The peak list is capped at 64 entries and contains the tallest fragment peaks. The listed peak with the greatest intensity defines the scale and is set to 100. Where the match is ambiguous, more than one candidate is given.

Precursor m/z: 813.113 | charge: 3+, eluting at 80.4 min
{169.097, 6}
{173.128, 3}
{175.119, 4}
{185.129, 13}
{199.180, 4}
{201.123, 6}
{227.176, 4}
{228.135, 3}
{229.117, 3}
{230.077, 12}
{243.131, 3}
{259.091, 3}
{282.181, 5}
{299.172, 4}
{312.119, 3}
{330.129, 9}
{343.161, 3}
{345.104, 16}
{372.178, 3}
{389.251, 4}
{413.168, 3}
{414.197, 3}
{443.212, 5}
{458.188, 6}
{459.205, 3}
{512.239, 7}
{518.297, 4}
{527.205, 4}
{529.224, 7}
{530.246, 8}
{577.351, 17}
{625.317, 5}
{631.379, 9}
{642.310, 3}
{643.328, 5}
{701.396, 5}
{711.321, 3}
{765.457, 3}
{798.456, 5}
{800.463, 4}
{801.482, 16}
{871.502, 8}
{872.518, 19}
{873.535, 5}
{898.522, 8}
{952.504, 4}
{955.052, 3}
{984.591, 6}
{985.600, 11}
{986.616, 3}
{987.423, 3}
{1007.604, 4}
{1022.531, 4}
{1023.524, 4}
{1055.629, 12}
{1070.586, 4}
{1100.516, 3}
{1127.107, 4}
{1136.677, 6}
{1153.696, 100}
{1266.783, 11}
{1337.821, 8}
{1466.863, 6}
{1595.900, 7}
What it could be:
* AINDDLSIEEALPALAGILENKK: near certain, 99%
Mods: none
Chemical formula: C107H181N27O37
Share of listed intensity explained: 76%
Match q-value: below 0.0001
Observed mass: 2436.317 Da
Residues whose order the peaks leave open: A1-I2, S7-I8, P13-A14, G17-I18, N21-K23
Peaks accounted for: 169.097 is int. PA | 173.128 is int. LS-CO | 185.129 is b2 | 199.180 is int. IL-CO | 201.123 is int. LS | 227.176 is int. IL | 228.135 is int. IN | 229.117 is int. DL | 230.077 is int. ND | 259.091 is int. EE | 282.181 is int. ALP | 299.172 is b3 | 312.119 is int. EEA-H2O | 330.129 is int. EEA | 343.161 is int. IND | 345.104 is int. NDD | 372.178 is int. IEE | 389.251 is y3 | 414.197 is b4 | 443.212 is int. IEEA | 458.188 is int. INDD | 518.297 is y4 | 529.224 is b5 | 577.351 is y11(2+) | 631.379 is y5 | 642.310 is b6 | 798.456 is y15(2+) | 801.482 is y7 | 872.518 is y8 | 898.522 is y17(2+) | 955.052 is y18(2+) | 985.600 is y9 | 1100.516 is b10 | 1127.107 is y21(2+) | 1136.677 is y11-NH3 | 1153.696 is y11 | 1266.783 is y12 | 1337.821 is y13 | 1466.863 is y14 | 1595.900 is y15

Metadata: organism=Maribacter sp. MAR_2009_72. Sample conditions: strain: MAR_2009_72 (DSM 29384); material: cells; medium: HaHa_100V with 0.3 g/L casamino acids; treatment: galactose; dose: 2 g/L; time: harvest at OD600 0.25. Digestion protease: trypsin. Tandem mass spectra were obtained on Q Exactive HF by means of HCD fragmentation.